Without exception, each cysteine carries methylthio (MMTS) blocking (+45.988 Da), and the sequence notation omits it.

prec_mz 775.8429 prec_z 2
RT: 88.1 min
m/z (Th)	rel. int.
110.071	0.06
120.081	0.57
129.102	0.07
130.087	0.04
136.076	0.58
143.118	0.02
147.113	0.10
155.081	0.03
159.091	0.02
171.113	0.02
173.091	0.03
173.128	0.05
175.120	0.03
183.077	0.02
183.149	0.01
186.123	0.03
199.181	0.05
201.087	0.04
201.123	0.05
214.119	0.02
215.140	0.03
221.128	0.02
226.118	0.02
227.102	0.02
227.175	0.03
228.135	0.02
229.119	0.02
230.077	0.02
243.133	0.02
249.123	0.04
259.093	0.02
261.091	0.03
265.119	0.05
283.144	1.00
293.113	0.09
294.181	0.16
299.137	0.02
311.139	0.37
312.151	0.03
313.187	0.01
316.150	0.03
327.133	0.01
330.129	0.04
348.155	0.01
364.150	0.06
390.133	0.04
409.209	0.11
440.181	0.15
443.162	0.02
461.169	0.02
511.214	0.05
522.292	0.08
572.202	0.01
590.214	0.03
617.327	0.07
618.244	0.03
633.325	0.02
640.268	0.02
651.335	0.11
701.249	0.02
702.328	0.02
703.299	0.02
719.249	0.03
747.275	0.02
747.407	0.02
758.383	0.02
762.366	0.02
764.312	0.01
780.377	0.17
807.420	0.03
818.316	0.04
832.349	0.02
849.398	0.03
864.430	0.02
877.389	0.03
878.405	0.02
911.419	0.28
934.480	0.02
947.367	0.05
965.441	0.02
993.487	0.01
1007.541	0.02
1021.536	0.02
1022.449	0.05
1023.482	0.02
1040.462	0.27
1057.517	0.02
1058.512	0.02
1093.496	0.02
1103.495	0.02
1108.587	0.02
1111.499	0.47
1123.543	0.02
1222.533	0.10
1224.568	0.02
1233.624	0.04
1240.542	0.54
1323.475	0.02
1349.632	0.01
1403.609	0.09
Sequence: FYEAEMEELDFK
Confidence: very high
Mods: none | Calculated monoisotopic mass: 1549.6647 Da | Mass error: +4.2 ppm | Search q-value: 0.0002 | Measured neutral mass: 1549.671 Da | Residues the ladder does not order: none
Fragment matches: {"283.14": "a2", "136.08": "imm(Y)", "120.08": "imm(F)", "1240.54": "y10", "1111.50": "y9", "311.14": "b2", "911.42": "y7", "1040.46": "y8", "780.38": "y6", "294.18": "y2", "440.18": "b3", "409.21": "y3", "651.34": "y5", "147.11": "y1", "1222.53": "y10-18", "293.11": "internal-YE", "1403.61": "y11", "522.29": "y4", "129.10": "y1-18", "364.15": "internal-YEA", "265.12": "internal-YE-28", "1022.45": "y8-18", "511.21": "b4", "201.12": "internal-LD-28", "130.09": "y1-17", "201.09": "internal-EA", "330.13": "internal-EAE", "390.13": "internal-EME", "173.09": "internal-EA-28", "261.09": "internal-EM", "215.14": "internal-EL-28", "640.27": "b5", "259.09": "internal-EE", "762.37": "y6-18", "183.08": "internal-EA-18", "633.33": "y5-18", "229.12": "internal-LD", "461.17": "internal-EAEM", "1093.50": "y9-18", "243.13": "internal-EL"}

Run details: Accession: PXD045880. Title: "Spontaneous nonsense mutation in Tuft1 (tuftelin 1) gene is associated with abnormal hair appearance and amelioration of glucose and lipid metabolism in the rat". Sample: Rattus norvegicus. The study asks how a spontaneous nonsense mutation in the Tuft1 gene, found in the BXH6 recombinant inbred rat strain, affects glucose and lipid metabolism. Liver proteomes of four wild-type and four Tuft1 mutant BXH6 rats were compared by label-free DDA proteomics. Sample details: strain: BXH6 recombinant inbred; material: liver; genotype: Tuft1 nonsense mutant. The protease used was trypsin. Fragmentation was carried out by HCD, with Orbitrap Exploris 480 as the instrument.